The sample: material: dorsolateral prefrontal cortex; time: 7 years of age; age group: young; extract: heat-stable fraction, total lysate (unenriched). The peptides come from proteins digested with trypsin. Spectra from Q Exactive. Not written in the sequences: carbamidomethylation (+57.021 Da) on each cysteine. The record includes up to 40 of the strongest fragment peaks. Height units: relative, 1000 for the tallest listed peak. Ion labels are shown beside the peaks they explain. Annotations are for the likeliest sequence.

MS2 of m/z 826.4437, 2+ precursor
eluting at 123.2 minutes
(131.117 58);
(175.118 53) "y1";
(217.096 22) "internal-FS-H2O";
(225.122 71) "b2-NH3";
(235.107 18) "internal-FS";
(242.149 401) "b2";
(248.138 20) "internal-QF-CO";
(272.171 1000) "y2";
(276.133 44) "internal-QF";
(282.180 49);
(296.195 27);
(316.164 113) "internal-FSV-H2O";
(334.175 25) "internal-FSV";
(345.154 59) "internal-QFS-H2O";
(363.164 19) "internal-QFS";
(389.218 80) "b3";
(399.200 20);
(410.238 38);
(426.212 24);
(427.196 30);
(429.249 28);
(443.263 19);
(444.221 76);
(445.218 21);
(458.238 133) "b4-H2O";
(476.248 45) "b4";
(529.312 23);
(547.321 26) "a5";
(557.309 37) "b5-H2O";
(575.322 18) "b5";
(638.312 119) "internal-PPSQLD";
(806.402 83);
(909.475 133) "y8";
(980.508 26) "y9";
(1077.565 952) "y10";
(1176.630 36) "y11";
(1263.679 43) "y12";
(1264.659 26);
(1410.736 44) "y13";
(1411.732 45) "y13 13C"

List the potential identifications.
1. IQFSVPAPPSQLDPR [99%]

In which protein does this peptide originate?
Protein phosphatase 1 regulatory subunit 1B (Ppp1r1b, Q6J4I0, Rattus norvegicus), residues 9 to 23; it is shared, with other genes numbering 2.

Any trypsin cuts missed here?
None were missed.